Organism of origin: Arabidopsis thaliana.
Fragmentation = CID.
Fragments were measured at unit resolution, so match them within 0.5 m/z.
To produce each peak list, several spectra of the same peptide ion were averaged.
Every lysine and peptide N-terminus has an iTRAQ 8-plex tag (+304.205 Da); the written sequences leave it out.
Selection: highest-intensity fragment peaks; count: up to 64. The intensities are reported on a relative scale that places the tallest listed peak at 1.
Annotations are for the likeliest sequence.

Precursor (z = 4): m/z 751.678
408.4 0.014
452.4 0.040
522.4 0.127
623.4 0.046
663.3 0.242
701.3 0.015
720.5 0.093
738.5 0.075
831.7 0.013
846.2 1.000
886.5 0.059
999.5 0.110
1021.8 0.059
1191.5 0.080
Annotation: 522.4 y2 +AK | 623.4 y3 +T | 738.5 y4 +D | 886.5 b5 | 999.5 b6 +I | 1191.5 b18^2 | 720.5 y4-H2O | 663.3 y15-H2O^3
Peptide call: VWPQAIPQFLVGHFDILDTAK
Confidence: very likely
PTMs: only the fixed ones
Elemental formula: C129[13C]14H219N33[15N]2O35
Calculated monoisotopic mass: 3002.6843 Da
Intensity explained: 42%
Source protein: Protoporphyrinogen oxidase 1, chloroplastic (PPOX1, P55826)
Protein positions: 470-490